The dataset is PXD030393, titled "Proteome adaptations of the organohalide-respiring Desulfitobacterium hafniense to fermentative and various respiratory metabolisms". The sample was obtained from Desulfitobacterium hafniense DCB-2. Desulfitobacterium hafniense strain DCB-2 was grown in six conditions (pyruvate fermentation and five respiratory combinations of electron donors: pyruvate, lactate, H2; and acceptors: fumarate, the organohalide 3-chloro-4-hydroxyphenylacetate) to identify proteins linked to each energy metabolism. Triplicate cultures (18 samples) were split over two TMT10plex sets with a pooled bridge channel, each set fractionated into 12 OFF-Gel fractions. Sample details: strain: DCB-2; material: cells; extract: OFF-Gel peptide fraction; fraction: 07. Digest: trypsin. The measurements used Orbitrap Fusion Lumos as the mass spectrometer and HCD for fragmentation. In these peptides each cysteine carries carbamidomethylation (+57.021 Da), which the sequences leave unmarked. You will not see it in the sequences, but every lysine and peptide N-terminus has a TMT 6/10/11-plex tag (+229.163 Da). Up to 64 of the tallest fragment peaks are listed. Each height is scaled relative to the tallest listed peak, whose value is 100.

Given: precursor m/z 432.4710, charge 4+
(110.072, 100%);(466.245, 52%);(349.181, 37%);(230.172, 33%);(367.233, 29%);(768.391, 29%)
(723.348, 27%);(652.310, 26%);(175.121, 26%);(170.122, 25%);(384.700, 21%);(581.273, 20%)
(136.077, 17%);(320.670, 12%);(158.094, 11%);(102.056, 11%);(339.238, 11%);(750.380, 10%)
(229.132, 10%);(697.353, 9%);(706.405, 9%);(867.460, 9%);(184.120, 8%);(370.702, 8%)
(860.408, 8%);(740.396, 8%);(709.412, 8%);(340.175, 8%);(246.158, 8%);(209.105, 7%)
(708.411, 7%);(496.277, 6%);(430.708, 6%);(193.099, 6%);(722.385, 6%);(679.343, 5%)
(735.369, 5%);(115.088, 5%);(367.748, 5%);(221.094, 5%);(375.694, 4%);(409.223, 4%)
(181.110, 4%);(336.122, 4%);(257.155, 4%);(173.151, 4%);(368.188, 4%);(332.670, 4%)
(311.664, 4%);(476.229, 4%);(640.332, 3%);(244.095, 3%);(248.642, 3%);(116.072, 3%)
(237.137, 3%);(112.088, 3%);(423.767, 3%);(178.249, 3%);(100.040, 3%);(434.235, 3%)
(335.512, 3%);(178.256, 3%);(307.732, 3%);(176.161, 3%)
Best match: unidentified
Measured neutral mass: 1725.855 Da